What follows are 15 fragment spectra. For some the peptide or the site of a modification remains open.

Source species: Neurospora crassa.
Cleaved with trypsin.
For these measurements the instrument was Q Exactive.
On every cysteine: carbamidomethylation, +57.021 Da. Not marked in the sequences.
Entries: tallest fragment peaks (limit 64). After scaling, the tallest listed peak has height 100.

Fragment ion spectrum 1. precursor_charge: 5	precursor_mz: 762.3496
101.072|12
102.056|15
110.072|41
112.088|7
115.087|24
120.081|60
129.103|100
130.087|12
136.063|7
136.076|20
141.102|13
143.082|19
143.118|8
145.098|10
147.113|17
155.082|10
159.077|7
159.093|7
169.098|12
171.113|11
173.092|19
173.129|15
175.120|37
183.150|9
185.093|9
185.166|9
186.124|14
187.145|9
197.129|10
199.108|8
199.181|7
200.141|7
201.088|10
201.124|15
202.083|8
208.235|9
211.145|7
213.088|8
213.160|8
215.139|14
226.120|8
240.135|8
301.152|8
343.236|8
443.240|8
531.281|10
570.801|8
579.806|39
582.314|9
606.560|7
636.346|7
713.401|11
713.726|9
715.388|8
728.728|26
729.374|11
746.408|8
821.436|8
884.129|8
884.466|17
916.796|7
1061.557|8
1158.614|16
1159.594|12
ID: AASNIEDHDDS[Phospho]LTAEGNSDAETIVLPGKDGHHSPVK via the M+1 peak (less likely, 25%); else AAS[Phospho]NIEDHDDSLTAEGNSDAETIVLPGKDGHHSPVK via the M+1 peak (less likely, 10%); else AASNIEDHDDSLT[Phospho]AEGNSDAETIVLPGKDGHHSPVK via the M+1 peak (less likely, 10%); else AASNIEDHDDSLTAEGNS[Phospho]DAETIVLPGKDGHHSPVK via the M+1 peak (less likely, 10%); else none of these (about even, 45%)
Too few site-determining ions to place the modification firmly.
Peak assignments for the first candidate:
y1	147.113
y3	343.236
y10	1061.557
y10++	531.281
y11	1158.614
y11++	579.806
y12++	636.346
b2	143.082
y1-H2O	129.103
y1-NH3	130.087
y11-H2O++	570.801
y17-NH3++	884.466
a2	115.087
int(GKD)	301.152
immonium E	102.056
immonium H	110.072

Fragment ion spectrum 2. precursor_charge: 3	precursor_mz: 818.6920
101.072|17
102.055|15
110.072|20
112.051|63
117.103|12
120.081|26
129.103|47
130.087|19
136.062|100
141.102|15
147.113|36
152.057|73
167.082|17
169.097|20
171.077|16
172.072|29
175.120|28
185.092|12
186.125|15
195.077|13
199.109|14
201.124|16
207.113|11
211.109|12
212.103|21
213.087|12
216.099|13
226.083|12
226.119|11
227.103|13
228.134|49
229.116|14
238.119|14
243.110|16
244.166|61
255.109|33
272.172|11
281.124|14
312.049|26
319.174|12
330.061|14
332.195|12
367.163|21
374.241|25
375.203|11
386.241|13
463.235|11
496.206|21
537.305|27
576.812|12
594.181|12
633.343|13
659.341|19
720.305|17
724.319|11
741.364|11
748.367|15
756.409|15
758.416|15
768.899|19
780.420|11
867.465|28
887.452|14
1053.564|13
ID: SDVEENTVPAS[Phospho]EEVEVSADAAPK via the M+1 peak (about even, 55%); else SDVEENT[Phospho]VPASEEVEVSADAAPK via the M+1 peak (less likely, 10%); else S[Phospho]DVEENTVPASEEVEVSADAAPK via the M+1 peak (less likely, 10%); else none of these (less likely, 25%)
Too few site-determining ions to place the modification firmly.
Peak assignments for the first candidate:
y1	147.113
y2	244.166
y4	386.241
y7	659.341
y8	758.416
y9	887.452
y1-H2O	129.103
y1-NH3	130.087
immonium E	102.055

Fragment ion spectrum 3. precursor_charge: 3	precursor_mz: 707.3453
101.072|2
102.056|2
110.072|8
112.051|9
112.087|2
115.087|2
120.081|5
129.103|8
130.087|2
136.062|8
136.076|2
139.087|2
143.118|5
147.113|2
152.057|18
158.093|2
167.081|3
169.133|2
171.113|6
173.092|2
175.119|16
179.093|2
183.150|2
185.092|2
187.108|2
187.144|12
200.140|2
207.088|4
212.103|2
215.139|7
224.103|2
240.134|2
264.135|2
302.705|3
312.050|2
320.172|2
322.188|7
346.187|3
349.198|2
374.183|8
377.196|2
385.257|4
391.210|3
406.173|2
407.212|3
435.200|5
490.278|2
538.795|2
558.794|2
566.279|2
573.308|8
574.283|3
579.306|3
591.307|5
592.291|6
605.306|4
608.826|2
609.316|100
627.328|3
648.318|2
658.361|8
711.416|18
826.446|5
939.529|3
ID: S[Phospho]APTLASSAFEDGELKIFR via the M+1 peak (less likely, 15%); else SAPTLASS[Phospho]AFEDGELKIFR via the M+1 peak (less likely, 5%); else SAPTLAS[Phospho]SAFEDGELKIFR via the M+1 peak (less likely, 5%); else SAPT[Phospho]LASSAFEDGELKIFR via the M+1 peak (less likely, 5%); else none of these (more likely than not, 70%)
Too few site-determining ions to place the modification firmly.
Peak assignments for the first candidate:
y1	175.119
y2	322.188
y10++	627.328
y1-NH3	158.093
immonium E	102.056
immonium R-NH3	112.087
immonium F	120.081

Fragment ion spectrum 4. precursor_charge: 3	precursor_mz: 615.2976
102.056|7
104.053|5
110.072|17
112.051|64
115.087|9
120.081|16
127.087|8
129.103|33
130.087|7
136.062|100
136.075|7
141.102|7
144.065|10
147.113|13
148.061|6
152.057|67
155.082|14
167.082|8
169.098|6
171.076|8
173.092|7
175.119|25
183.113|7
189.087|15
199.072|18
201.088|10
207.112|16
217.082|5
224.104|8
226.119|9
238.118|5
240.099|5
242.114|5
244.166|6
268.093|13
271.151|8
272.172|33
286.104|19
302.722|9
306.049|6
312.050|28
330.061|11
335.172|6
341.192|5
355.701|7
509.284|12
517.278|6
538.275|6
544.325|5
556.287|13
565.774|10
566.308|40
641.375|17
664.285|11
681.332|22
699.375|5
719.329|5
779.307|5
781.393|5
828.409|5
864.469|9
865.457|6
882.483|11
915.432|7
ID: NRPTSPQT[Phospho]PGSPGALQR (more likely than not, 75%); else NRPTSPQTPGS[Phospho]PGALQR (less likely, 15%)
Too few site-determining ions to place the modification firmly.
Peak assignments for the first candidate:
y1	175.119
y5	544.325
y6	641.375
y9	882.483
b2	271.151
b5	556.287
b7	781.393
y7-H2O++	355.701
y9-H2O	864.469
y9-NH3	865.457
b5-H2O	538.275

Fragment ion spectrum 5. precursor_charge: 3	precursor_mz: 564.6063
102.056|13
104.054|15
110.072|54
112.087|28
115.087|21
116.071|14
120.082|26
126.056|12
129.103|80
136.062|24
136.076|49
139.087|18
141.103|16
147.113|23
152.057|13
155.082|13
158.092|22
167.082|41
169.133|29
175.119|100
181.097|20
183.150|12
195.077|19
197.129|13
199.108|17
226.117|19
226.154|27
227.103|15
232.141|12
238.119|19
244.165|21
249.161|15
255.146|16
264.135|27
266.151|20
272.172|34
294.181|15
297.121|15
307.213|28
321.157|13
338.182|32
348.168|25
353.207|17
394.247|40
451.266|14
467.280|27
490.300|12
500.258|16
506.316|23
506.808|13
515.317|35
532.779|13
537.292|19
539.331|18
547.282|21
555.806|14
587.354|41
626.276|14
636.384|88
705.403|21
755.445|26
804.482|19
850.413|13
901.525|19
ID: ESMARS[Phospho]PPPAPTLTR via the M+1 peak (less likely, 35%); else ES[Phospho]MARSPPPAPTLTR via the M+1 peak (less likely, 15%); else none of these (about even, 50%)
Too few site-determining ions to place the modification firmly.
Peak assignments for the first candidate:
y1	175.119
y4	490.300
y5	587.354
y5++	294.181
y7	755.445
y1-NH3	158.092
a1	102.056
immonium M	104.054
immonium R-NH3	112.087

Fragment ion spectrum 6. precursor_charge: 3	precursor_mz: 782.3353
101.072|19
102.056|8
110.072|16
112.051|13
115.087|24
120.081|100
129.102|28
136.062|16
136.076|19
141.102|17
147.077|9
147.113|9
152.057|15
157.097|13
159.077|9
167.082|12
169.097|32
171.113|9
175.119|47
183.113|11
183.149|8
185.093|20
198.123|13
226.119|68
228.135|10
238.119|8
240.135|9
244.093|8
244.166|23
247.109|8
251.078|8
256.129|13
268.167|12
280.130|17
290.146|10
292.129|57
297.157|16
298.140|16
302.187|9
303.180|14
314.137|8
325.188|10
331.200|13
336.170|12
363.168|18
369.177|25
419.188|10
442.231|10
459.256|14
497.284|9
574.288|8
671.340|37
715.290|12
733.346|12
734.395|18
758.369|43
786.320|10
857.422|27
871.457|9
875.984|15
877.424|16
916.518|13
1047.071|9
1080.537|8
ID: SGFAPSESAQDASS[Phospho]ALSPDQSPK via the M+1 peak (about even, 40%); else SGFAPSESAQDAS[Phospho]SALSPDQSPK via the M+1 peak (less likely, 35%); else SGFAPSES[Phospho]AQDASSALSPDQSPK via the M+1 peak (less likely, 10%); else SGFAPS[Phospho]ESAQDASSALSPDQSPK via the M+1 peak (less likely, 5%)
Too few site-determining ions to place the modification firmly.
Peak assignments for the first candidate:
y1	147.113
y2	244.166
y3	331.200
y4	459.256
y5	574.288
y6	671.340
y6++	336.170
y7	758.369
y8	871.457
b3	292.129
b4	363.168
y1-H2O	129.102
y3-H2O++	157.097
y4-NH3	442.231
int(APS-H2O)	238.119
int(APS)	256.129
int(PSE)	314.137
immonium Q	101.072
immonium E	102.056
immonium F	120.081

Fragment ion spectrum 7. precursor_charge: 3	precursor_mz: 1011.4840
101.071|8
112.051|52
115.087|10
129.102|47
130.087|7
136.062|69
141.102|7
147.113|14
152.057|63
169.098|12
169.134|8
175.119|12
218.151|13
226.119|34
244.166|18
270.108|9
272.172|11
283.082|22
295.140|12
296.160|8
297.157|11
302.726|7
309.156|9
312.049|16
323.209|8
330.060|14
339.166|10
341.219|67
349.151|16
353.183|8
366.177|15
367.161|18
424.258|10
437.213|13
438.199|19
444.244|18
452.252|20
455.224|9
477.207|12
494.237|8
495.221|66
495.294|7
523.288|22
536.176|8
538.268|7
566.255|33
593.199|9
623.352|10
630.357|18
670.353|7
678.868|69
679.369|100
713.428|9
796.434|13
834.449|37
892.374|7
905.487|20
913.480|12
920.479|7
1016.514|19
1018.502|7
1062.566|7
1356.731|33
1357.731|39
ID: no confident match

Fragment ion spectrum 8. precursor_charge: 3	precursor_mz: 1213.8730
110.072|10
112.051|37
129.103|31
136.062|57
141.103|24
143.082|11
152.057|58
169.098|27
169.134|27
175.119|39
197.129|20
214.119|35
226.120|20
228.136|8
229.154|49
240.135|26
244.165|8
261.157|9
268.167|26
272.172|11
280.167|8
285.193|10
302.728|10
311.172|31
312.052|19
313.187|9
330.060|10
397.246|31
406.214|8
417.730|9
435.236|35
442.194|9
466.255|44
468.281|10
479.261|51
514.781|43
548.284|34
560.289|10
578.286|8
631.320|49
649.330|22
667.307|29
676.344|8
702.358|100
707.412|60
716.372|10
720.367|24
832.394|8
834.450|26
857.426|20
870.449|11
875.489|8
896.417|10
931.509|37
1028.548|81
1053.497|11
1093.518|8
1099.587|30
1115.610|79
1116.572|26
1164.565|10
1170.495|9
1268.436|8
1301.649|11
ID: DKES[Phospho]PQPS[Phospho]PAAPVAPVTADTSMSDAPPPSSKPYR via the M+1 peak (more likely than not, 80%); else none of these (less likely, 20%)
Peak assignments:
y1	175.119
y3	435.236
y7	834.450
y7++	417.730
y8	931.509
y8++	466.255
y9	1028.548
y9++	514.781
y10	1099.587
y12	1301.649
y6-NH3	720.367
b2-H2O	226.120
b4-H3PO4	442.194
b6-H3PO4	667.307
b11-H3PO4	1170.495
int(PAA)	240.135
int(APV)	268.167
int(SKP)	313.187

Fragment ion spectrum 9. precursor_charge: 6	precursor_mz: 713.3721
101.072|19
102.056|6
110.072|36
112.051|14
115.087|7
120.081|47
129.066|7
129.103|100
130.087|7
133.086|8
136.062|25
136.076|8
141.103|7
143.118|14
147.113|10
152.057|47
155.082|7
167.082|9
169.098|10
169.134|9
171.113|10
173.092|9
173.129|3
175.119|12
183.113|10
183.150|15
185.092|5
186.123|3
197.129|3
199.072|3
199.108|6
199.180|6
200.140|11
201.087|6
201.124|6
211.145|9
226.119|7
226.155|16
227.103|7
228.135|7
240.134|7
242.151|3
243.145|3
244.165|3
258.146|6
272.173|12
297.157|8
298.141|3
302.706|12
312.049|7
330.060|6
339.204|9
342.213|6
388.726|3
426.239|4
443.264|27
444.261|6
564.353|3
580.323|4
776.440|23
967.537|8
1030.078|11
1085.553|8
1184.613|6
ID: GAVPKPLQS[Phospho]PDSPNGDDLFAKPLGRPPQQPALQPVHPAQK via the M+2 peak (less likely, 30%); else GAVPKPLQSPDS[Phospho]PNGDDLFAKPLGRPPQQPALQPVHPAQK via the M+2 peak (less likely, 15%); else GAVPKPLQS[Phospho]PDSPN[Deamidated]GDDLFAKPLGRPPQQPALQPVHPAQK via the M+1 peak (less likely, 10%); else none of these (about even, 45%)
Peak assignments for the first candidate:
y1	147.113
y4	443.264
y5	580.323
y7	776.440
y7++	388.726
y19++	1030.078
b2	129.066
b3	228.135
y1-H2O	129.103
y1-NH3	130.087
y2-NH3	258.146
y4-NH3	426.239
a2	101.072
a3	200.140
int(QPA)	297.157
int(PLQ)	339.204
int(FAKP)	444.261
int(PKPLQ)	564.353
immonium H	110.072
immonium F	120.081

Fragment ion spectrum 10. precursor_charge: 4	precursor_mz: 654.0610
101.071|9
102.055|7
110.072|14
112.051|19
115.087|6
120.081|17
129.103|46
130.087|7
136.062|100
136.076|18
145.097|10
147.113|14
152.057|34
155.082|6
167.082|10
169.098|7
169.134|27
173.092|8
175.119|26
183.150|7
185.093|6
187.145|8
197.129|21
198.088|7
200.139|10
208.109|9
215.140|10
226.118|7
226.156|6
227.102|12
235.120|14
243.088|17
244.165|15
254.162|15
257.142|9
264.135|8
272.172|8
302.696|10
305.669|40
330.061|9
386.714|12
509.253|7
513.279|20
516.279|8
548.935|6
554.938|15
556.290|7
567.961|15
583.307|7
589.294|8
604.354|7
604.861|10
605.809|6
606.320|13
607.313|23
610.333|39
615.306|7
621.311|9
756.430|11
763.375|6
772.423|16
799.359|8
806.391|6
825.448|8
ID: HPPQT[Phospho]PSGPSRPDTSSPPVPPSGPR via the M+1 peak (about even, 55%); else HPPQTPSGPSRPDTSS[Phospho]PPVPPSGPR via the M+1 peak (less likely, 10%); else HPPQTPS[Phospho]GPSRPDTSSPPVPPSGPR via the M+1 peak (less likely, 5%); else none of these (less likely, 30%)
Too few site-determining ions to place the modification firmly.
Peak assignments for the first candidate:
y1	175.119
y2	272.172
y5	513.279
y5++	257.142
y6	610.333
y6++	305.669
b2	235.120
y2-H2O	254.162
immonium Q	101.071
immonium H	110.072

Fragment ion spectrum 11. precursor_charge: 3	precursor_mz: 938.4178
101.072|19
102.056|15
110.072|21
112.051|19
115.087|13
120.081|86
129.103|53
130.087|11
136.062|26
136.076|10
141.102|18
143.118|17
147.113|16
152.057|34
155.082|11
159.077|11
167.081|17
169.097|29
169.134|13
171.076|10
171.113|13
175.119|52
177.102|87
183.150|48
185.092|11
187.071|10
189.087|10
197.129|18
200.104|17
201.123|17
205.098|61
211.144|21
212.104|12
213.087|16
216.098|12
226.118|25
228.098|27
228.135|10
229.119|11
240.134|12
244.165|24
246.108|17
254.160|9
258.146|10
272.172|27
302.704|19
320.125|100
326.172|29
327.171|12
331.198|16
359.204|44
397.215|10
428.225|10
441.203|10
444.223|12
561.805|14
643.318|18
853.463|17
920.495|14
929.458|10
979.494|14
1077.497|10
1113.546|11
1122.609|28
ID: GFDAPLDSTGLDATKFGS[Phospho]PISQS[Phospho]PSR via the M+2 peak (about even, 55%); else none of these (about even, 45%)
Peak assignments:
y1	175.119
y3	359.204
b2	205.098
b3	320.125
y4-H3PO4	428.225
y6-H3PO4	643.318
y8-H3PO4	853.463
y21-H3PO4++	1113.546
a2	177.102
int(STG-H2O)	228.098
int(STG)	246.108
int(PLD)	326.172
immonium Q	101.072
immonium F	120.081

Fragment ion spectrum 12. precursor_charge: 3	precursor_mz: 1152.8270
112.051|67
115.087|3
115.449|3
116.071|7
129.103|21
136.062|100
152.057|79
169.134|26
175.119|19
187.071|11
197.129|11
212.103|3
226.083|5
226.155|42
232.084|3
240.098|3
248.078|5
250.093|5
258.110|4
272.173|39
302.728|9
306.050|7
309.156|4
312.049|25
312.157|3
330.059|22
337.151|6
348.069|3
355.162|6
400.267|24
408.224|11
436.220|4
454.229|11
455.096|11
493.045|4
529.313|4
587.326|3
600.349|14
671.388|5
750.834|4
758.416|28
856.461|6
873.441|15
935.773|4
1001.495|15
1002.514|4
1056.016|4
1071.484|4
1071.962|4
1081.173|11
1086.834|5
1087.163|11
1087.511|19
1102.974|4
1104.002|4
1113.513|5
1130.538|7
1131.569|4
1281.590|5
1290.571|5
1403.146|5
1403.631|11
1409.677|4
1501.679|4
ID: EGAPVPKPKPTVDEDS[Phospho]EGS[Phospho]EDEQDSAAEKPR via the M+2 peak (about even, 50%); else EGAPVPKPKPT[Phospho]VDEDSEGS[Phospho]EDEQDSAAEKPR via the M+2 peak (about even, 45%); else EGAPVPKPKPT[Phospho]VDEDS[Phospho]EGSEDEQDSAAEKPR via the M+2 peak (less likely, 5%)
Too few site-determining ions to place the modification firmly.
Peak assignments for the first candidate:
y1	175.119
y2	272.173
y3	400.267
y4	529.313
y5	600.349
y6	671.388
y7	758.416
y8	873.441
y9	1001.495
y10	1130.538
b2	187.071
b3	258.110
b4	355.162
b5	454.229
y10-NH3	1113.513
y14-H3PO4++	750.834
y25-H3PO4++	1403.631
y27-H3PO4++	1501.679
b3-H2O	240.098
b4-H2O	337.151
b5-H2O	436.220

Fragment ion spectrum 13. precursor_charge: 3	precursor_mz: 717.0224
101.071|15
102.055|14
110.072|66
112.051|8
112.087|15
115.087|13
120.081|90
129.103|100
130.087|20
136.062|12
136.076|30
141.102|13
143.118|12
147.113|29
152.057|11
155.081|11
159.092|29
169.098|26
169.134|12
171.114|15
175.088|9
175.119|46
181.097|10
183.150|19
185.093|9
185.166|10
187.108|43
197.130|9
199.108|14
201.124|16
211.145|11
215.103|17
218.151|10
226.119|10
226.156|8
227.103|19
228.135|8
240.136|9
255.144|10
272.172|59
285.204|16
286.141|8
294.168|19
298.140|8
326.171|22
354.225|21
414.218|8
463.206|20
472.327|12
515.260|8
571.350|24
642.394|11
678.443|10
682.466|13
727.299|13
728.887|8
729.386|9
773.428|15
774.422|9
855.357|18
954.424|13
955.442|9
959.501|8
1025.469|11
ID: HRPSLQGS[Phospho]VFWMAPEVVK via the M+1 peak (more likely than not, 70%); else HRPS[Phospho]LQGSVFWMAPEVVK via the M+1 peak (less likely, 15%); else none of these (less likely, 15%)
Too few site-determining ions to place the modification firmly.
Peak assignments for the first candidate:
y1	147.113
y5	571.350
y6	642.394
y7	773.428
y8	959.501
b2	294.168
y1-H2O	129.103
y1-NH3	130.087
b3-H2O++	187.108
b8-H2O++	463.206
b9-NH3	1025.469
int(APE)	298.140
int(PEV)	326.171
immonium Q	101.071
immonium E	102.055
immonium H	110.072
immonium R-NH3	112.087
immonium F	120.081
immonium W	159.092

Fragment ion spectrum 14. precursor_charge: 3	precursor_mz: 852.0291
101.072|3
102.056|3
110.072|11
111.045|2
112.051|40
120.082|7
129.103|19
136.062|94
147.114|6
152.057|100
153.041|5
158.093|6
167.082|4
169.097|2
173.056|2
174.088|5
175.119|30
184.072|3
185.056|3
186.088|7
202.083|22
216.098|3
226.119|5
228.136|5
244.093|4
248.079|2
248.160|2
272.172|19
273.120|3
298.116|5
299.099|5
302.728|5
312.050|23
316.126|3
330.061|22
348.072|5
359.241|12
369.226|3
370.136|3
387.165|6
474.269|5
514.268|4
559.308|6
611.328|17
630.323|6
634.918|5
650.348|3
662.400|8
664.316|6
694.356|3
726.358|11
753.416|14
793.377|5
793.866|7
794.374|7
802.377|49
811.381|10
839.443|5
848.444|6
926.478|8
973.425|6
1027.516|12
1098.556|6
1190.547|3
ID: NSNANGNS[Phospho]QSQSANATSIDHDAIR via the M+2 peak (less likely, 35%); else NSNAN[Deamidated]GNS[Phospho]QSQSANATSIDHDAIR via the M+1 peak (less likely, 25%); else NSNANGNSQSQS[Phospho]ANATSIDHDAIR via the M+2 peak (less likely, 15%); else NSNANGNSQS[Phospho]QSANATSIDHDAIR via the M+2 peak (less likely, 10%); else none of these (less likely, 15%)
Peak assignments for the first candidate:
y1	175.119
y3	359.241
y4	474.269
y5	611.328
y6	726.358
y7	839.443
y8	926.478
y9	1027.516
y9++	514.268
y10	1098.556
y15++	793.377
b2	202.083
b3	316.126
b4	387.165
y1-NH3	158.093
b2-H2O	184.072
b2-NH3	185.056
b3-H2O	298.116
b3-NH3	299.099
b4-NH3	370.136
a2	174.088
int(SNA)	273.120
immonium Q	101.072
immonium H	110.072

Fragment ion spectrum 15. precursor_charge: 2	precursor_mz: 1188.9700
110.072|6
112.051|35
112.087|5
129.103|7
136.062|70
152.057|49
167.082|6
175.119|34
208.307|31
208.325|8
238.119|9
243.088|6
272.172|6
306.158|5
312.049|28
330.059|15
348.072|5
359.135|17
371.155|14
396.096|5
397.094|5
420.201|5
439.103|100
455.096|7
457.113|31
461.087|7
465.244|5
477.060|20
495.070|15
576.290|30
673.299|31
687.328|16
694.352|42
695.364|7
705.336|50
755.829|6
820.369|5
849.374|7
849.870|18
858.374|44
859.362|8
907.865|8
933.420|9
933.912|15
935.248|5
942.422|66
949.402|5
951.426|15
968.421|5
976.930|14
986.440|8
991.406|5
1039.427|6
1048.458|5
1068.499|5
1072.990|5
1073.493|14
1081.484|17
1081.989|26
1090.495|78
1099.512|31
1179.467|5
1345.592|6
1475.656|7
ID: LNS[Phospho]PAPGTDGRNS[Phospho]EDEGVNMR via the M+1 peak (almost certain, 99%)
PTMs: phosphorylation on S3 and phosphorylation on S13; Formula: C87H144N30O42P2S; Residues the ladder does not order: L1-S3, P4-S13, G17-V18
Peak assignments:
y1	175.119
y2	306.158
y3	420.201
y5	576.290
y6	705.336
y7	820.369
y8	949.402
y18++	991.406
y6-H2O	687.328
y12-H3PO4	1345.592
y12-H3PO4++	673.299
y16-H3PO4++	858.374
y18-H3PO4++	942.422
b5-H3PO4	465.244
parent-H2O++	1179.467
int(PGTD)	371.155
immonium R-NH3	112.087